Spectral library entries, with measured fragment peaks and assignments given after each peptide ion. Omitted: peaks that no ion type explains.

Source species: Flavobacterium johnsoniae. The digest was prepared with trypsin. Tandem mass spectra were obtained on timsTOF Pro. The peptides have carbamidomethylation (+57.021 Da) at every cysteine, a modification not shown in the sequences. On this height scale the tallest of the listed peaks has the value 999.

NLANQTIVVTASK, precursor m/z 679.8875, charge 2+
299.167	428 [b3+]
406.227	277 [y4+]
487.290	210 [y5-H2O+]
524.242	102 [b5-NH3+]
541.266	154 [b5+]
604.365	207 [y6+]
717.449	282 [y7+]
818.503	556 [y8+]
929.535	84 [y9-NH3+]
946.548	90 [y9+]
1043.566	192 [y10-NH3+]
1060.595	999 [y10+]
1131.648	367 [y11+]
How sure: 99%

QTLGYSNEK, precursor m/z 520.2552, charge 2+
213.085	41 [b2-NH3+]
258.144	64 [y2-H2O+]
340.152	72 [y6-H2O++]
343.193	44 [b3+]
372.186	55 [y3-H2O+]
383.189	66 [b4-NH3+]
390.194	108 [y3+]
477.229	706 [y4+]
546.259	32 [b5-NH3+]
622.291	58 [y5-H2O+]
623.268	42 [y5-NH3+]
640.289	280 [y5+]
679.306	29 [y6-H2O+]
680.283	77 [y6-NH3+]
697.315	999 [y6+]
746.344	37 [b7-H2O+]
792.390	56 [y7-H2O+]
810.401	616 [y7+]
875.386	252 [b8-H2O+]
911.443	98 [y8+]
How sure: 99%

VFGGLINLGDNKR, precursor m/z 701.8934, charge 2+
247.143	32 [b2+]
333.190	28 [a4+]
361.188	21 [b4+]
417.260	68 [y3+]
465.254	28 [y8++]
474.270	188 [b5+]
550.315	65 [y10++]
569.816	33 [y11-H2O++]
571.286	39 [y5-H2O+]
587.357	77 [b6+]
589.306	123 [y5+]
643.854	19 [y12-NH3++]
652.356	171 [y12++]
685.357	21 [y6-NH3+]
797.445	22 [b8-NH3+]
799.414	38 [y7-NH3+]
816.431	399 [y7+]
911.509	20 [y8-H2O+]
912.514	20 [y8-H2O+ isotope]
929.518	250 [y8+]
986.522	62 [b10+]
1042.584	35 [y9+]
1156.645	676 [y11+]
1303.700	19 [y12+]
1402.776	999 [p+]
How sure: 99%